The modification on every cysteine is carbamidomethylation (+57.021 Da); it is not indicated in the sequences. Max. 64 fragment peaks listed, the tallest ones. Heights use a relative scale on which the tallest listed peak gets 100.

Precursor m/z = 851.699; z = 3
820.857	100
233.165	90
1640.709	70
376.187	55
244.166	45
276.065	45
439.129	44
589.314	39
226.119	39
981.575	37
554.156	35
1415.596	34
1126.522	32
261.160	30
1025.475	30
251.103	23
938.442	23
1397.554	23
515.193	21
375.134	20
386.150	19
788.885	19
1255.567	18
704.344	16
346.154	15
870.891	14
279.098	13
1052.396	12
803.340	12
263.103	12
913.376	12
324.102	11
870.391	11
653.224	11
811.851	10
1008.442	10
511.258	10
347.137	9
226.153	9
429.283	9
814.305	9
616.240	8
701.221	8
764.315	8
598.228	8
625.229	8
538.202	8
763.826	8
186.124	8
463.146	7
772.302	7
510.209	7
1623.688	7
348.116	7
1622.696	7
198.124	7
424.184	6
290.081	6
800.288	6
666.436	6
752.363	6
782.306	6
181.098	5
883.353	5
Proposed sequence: LFDYCDVPQCETSSFDCGKPK
Est. probability: 99%
Modifications: only the fixed ones
Observed mass: 2552.075 Da
Residues whose order the peaks leave open: L1-F2, Y4-D6, P8-Q9, S14-F15, G18-K19, P20-K21
Ions assigned:
820.857	100 "y14(2+)"
233.165	90 "a2"
1640.709	70 "y14"
376.187	55 "b3"
244.166	45 "y2"
276.065	45 "int. CD"
439.129	44 "int. DYC"
589.314	39 "y5"
226.119	39 "int. PQ"
981.575	37 "?"
554.156	35 "int. DYCD"
1415.596	34 "y12"
1126.522	32 "y10"
261.160	30 "b2"
1025.475	30 "y9"
251.103	23 "int. DY-CO"
938.442	23 "y8"
1397.554	23 "?"
515.193	21 "int. PQCE"
375.134	20 "int. CDV"
386.150	19 "int. PQC"
788.885	19 "?"
1255.567	18 "y11"
704.344	16 "y6"
346.154	15 "int. CGK"
870.891	14 "y15(2+) isotope"
279.098	13 "int. DY"
1052.396	12 "?"
803.340	12 "?"
263.103	12 "int. FD"
913.376	12 "b7"
324.102	11 "int. YC"
870.391	11 "y15(2+)"
653.224	11 "?"
811.851	10 "y14-H2O(2+)"
1008.442	10 "y9-NH3"
511.258	10 "?"
347.137	9 "?"
226.153	9 "y2-H2O"
429.283	9 "y4"
814.305	9 "b6"
616.240	8 "int. PQCET"
701.221	8 "?"
764.315	8 "?"
598.228	8 "?"
625.229	8 "?"
538.202	8 "?"
763.826	8 "?"
186.124	8 "int. GK"
463.146	7 "?"
772.302	7 "?"
510.209	7 "?"
1623.688	7 "y14-NH3"
348.116	7 "?"
1622.696	7 "y14-H2O"
198.124	7 "int. PQ-CO"
424.184	6 "?"
290.081	6 "int. CE"
800.288	6 "?"
666.436	6 "?"
752.363	6 "?"
782.306	6 "?"
181.098	5 "?"
883.353	5 "?"

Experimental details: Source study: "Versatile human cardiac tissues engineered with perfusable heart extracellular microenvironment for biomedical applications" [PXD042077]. The sample was prepared from Sus scrofa domesticus. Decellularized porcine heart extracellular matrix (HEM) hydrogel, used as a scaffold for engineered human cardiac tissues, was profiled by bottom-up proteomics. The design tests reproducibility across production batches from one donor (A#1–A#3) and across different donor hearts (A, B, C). Sample conditions: material: decellularized heart extracellular matrix hydrogel. Protein digestion was performed with trypsin. Mass spectrometer: Q Exactive HF. Fragmentation method: HCD.